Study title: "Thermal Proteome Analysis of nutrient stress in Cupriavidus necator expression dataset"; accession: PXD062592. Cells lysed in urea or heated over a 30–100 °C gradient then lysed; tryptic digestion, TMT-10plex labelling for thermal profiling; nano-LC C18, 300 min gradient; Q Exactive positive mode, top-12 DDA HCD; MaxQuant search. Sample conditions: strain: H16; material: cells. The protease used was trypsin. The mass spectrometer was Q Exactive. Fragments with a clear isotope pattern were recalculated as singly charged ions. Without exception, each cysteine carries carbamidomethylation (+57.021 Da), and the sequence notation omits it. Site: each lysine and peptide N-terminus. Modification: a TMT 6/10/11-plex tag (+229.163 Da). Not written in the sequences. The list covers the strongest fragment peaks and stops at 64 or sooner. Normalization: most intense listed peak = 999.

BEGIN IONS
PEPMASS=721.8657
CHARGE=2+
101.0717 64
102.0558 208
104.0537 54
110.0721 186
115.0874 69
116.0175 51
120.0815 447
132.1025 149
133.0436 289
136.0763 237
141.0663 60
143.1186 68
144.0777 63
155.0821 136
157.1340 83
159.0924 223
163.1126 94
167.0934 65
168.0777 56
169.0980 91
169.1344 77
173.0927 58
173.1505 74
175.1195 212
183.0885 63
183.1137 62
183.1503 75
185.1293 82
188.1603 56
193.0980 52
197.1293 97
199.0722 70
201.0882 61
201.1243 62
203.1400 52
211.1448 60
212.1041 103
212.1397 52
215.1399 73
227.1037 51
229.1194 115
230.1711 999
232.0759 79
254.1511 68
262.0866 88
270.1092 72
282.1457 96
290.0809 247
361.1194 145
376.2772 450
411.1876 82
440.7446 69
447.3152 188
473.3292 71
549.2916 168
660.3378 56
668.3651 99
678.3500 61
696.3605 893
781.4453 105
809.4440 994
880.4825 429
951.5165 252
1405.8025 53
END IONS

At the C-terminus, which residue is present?
Leucine or isoleucine, L/I.

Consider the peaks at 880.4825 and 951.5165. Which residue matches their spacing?
Taking the difference yields 71.0340, in agreement with alanine (A), residue mass 71.0371.

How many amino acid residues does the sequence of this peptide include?
Its length is 11 residues.

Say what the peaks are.
132.1025 y1, 203.1400 y2, 549.2916 b3, 696.3605 b4, 809.4440 b5, 880.4825 b6, 951.5165 b7, 185.1293 y2-18, 678.3500 b4-18, 668.3651 a4, 781.4453 a5, 361.1194 ACE internal, 102.0558 imm(E), 104.0537 imm(M), 120.0815 imm(F), 133.0436 imm(C(cam)), 230.1711 cleaved tag

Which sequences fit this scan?
1. MSTFLAACEAL	99%